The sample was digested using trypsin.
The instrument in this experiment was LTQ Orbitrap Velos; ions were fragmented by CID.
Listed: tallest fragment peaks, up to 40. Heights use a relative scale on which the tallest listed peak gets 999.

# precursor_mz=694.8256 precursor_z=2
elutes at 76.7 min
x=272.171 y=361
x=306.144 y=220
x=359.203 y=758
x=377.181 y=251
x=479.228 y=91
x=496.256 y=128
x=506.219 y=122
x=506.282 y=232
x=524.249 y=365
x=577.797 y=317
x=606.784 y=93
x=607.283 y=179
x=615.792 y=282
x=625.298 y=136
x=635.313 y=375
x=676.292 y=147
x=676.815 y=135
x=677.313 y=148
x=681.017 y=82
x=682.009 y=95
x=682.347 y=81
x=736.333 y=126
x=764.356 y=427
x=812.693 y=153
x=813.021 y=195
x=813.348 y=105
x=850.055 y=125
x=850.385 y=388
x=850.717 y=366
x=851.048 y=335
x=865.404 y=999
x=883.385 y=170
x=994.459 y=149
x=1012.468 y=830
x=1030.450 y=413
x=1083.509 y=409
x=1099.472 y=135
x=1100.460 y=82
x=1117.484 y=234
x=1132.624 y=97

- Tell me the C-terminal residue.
  Arginine, symbol R.

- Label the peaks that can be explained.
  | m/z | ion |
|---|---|
| 272.171 | y2 |
| 306.144 | b3 |
| 359.203 | y3 |
| 377.181 | b4 |
| 496.256 | a5 |
| 524.249 | b5 |
| 606.784 | y10-H2O²⁺ |
| 607.283 | b6-H2O |
| 615.792 | y10²⁺ |
| 625.298 | b6 |
| 635.313 | y5 |
| 736.333 | b7-H2O |
| 764.356 | y6 |
| 865.404 | y7 |
| 883.385 | b8 |
| 994.459 | y8-H2O |
| 1012.468 | y8 |
| 1030.450 | b9 |
| 1083.509 | y9 |
| 1099.472 | b10-H2O |
| 1117.484 | b10 |

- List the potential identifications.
  TGFAFTEEFSPR
Match probability: 0.99

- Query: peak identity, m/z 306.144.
  At m/z 306.144: b3, corresponding to the first 3 residues (TGF), charge 1+.

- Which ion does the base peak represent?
  The ion at m/z 865.404 is y7, corresponding to the last 7 residues (TEEFSPR), charge 1+.